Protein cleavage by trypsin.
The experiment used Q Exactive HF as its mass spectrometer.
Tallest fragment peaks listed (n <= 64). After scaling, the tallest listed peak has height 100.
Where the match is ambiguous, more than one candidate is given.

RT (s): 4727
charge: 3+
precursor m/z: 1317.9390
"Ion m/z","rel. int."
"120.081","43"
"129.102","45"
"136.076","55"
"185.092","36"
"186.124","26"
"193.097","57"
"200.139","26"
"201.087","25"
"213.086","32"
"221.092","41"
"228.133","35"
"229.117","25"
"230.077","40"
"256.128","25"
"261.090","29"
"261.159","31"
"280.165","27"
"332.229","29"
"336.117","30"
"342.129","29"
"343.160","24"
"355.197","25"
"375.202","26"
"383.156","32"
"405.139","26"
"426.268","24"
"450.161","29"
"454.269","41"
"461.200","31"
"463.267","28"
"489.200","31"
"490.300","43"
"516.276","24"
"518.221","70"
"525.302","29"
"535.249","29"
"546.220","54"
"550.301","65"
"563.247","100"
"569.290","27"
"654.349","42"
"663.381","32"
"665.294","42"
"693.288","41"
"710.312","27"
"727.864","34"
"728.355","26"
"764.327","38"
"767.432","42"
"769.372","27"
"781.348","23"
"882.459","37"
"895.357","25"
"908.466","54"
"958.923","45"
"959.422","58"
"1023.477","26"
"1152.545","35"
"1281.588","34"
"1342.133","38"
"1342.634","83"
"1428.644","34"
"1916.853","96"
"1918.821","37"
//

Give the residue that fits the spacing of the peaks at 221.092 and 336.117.
The spacing comes out at 115.025. That corresponds to aspartate (D), residue mass 115.027.

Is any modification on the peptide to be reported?
No, there is none to report.

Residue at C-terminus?
K, lysine.

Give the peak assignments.
332.229 (y3+); 463.267 (y4+); 550.301 (y5+); 663.381 (y6+); 908.466 (y8+); 1152.545 (y10+); 1281.588 (y11+); 1428.644 (y12+); 1916.853 (y16+); 958.923 (y16++); 1342.133 (y24++); 221.092 (b2+); 336.117 (b3+); 450.161 (b4+); 563.247 (b5+); 710.312 (b6+); 781.348 (b7+); 129.102 (y1-H2O+); 546.220 (b5-NH3+); 693.288 (b6-NH3+); 764.327 (b7-NH3+); 895.357 (b8-NH3+); 193.097 (a2+); 535.249 (a5+); 185.092 (PS internal); 186.124 (GK internal); 200.139 (NL-CO internal); 201.087 (AE internal); 213.086 (DP internal); 228.133 (NL internal); 229.117 (ID internal); 230.077 (DN internal); 261.090 (ME internal); 261.159 (LF internal); 342.129 (PDE internal); 343.160 (DNL internal); 355.197 (PSLG internal); 375.202 (NLF internal); 489.200 (MEID internal); 525.302 (PSLGVA internal); 120.081 (imm F); 136.076 (imm Y); 959.422 (y16++ M+1); 1342.634 (y24++ M+1)

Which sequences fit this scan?
1) GYDNLFAMEIDPSLGVAELPDEFFEEDNMLSMGKK | near certain, 99%

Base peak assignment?
m/z 563.247 is due to b5+, that is, the first 5 residues (GYDNL), charge 1+.

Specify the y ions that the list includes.
y3, y4, y5, y6, y8, y10, y11, y12, y16 and y24.

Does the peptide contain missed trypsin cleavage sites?
1 missed, following K34.

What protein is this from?
ATPase GET3 (GET3, O43681), residues 96 to 130.